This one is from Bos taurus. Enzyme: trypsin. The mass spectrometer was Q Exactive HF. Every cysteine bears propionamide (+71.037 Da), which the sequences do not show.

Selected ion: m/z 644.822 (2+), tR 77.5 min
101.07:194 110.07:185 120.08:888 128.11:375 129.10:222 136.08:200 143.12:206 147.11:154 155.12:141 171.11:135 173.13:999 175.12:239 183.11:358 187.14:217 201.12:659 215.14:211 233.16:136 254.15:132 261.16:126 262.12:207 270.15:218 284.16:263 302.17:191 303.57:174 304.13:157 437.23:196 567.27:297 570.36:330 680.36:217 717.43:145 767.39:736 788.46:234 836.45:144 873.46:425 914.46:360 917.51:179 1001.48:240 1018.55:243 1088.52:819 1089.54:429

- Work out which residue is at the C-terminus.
  Arginine, symbol R.

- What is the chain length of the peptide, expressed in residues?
  The peptide has 11 residues.

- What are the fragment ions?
  120.08 imm. F, 173.13 a2, 175.12 y1, 183.11 b2-H2O, 201.12 b2, 270.15 b3-H2O, 567.27 y4, 680.36 y5, 767.39 y6, 914.46 y7, 1001.48 y8, 1088.52 y9

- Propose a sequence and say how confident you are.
  VTSSFSLNMFR, 99%

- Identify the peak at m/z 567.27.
  Ion y4 is the peak at m/z 567.27: the last 4 residues (NMFR), charge 1+.

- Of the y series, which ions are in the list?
  y1, y4, y5, y6, y7, y8 and y9.

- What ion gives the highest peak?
  The ion a2 accounts for m/z 173.13: the first 2 residues (VT), charge 1+, minus CO.

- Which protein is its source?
  Lysosome-associated membrane glycoprotein 1 (LAMP1, Q05204), residues 338 to 348.